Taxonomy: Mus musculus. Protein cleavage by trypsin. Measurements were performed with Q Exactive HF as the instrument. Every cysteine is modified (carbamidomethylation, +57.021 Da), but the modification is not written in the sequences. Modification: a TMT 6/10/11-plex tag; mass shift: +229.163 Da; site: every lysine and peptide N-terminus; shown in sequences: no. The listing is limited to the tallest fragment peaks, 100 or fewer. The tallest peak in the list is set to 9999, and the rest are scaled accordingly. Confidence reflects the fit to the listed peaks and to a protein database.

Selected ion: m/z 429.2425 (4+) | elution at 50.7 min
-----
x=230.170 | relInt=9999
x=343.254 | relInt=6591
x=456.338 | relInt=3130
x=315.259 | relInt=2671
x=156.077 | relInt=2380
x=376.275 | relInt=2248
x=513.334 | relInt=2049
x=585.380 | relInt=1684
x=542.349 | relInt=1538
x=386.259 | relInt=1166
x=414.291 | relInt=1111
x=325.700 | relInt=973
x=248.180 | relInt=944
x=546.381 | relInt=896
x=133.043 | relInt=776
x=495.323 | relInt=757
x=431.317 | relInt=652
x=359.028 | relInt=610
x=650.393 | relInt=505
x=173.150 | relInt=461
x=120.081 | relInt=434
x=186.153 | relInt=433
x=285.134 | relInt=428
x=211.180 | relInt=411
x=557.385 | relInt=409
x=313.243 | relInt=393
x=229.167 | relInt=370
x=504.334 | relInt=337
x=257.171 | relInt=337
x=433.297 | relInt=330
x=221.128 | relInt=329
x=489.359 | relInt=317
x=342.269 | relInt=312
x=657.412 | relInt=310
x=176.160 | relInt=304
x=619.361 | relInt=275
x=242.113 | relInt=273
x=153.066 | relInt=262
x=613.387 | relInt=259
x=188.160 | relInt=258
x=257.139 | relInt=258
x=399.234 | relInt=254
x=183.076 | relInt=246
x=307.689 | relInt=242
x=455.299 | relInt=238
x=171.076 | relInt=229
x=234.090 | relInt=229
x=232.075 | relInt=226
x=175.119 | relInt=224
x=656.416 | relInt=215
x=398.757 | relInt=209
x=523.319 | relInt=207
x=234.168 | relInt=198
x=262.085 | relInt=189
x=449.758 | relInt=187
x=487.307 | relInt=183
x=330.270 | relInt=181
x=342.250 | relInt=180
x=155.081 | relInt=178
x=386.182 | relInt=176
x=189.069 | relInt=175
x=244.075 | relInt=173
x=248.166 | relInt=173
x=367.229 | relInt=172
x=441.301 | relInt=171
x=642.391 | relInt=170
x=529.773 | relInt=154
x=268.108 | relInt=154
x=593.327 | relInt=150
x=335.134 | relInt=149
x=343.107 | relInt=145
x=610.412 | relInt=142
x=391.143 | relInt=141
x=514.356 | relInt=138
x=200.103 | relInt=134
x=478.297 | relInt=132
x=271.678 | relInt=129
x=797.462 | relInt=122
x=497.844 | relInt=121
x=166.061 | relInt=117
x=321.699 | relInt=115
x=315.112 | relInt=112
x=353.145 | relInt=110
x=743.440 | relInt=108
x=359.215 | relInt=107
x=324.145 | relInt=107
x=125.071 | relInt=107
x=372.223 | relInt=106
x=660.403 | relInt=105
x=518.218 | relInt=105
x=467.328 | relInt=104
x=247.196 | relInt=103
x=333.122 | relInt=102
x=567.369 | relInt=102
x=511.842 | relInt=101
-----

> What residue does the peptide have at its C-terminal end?
Histidine, symbol H.

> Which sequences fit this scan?
LLEACTFHKH
Reliability: high, 99%

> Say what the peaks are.
y1 = 156.077; y2 = 513.334; y2++ = 257.171; y3 = 650.393; y3++ = 325.700; y4 = 797.462; y4++ = 399.234; y5++ = 449.758; y6++ = 529.773; b1 = 343.254; b2 = 456.338; b3 = 585.380; b4 = 656.416; y2-H2O = 495.323; b3-H2O = 567.369; a1 = 315.259; a3 = 557.385; int ACT-H2O = 315.112; int ACT = 333.122; int TFH = 386.182; int FHK = 642.391; int TFHK = 743.440; Imm-F = 120.081; Imm-C(cam) = 133.043; cleaved tag = 230.170

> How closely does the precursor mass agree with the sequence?
Using the theoretical m/z of 429.2432, one obtains an error of -1.7 ppm.